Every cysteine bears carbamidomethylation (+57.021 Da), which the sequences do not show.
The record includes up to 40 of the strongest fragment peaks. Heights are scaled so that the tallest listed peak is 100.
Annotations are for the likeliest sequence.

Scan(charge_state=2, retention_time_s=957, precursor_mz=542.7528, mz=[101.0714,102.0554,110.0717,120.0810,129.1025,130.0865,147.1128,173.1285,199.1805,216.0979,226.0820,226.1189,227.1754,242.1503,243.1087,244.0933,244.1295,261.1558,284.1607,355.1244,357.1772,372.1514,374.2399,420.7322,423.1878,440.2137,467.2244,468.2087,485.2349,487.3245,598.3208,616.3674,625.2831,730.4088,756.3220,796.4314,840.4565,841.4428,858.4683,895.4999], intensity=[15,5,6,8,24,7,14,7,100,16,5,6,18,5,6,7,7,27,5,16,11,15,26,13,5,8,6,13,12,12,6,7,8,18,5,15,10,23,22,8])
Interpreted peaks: {"147.11": "y1 +K", "625.28": "y5", "756.32": "y6 +M", "216.10": "b2 +TN", "129.10": "y1-H2O", "130.09": "y1-NH3", "102.06": "imm(E)", "120.08": "imm(F)"}
Peptide candidates: {"TNLMFSDEK": "90%"}
Modifications: none | Formula: C46H73N11O17S | Bonds covered: 4 of 8 | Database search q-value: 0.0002 | Protein's organism: Saccharomyces cerevisiae | Measured neutral mass: 1083.491 Da | Residues whose order the peaks leave open: T1-N2, F5-E8

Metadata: Derived from Saccharomyces cerevisiae. The protease here was trypsin. Fragment spectra were generated by HCD and measured on Q Exactive HF.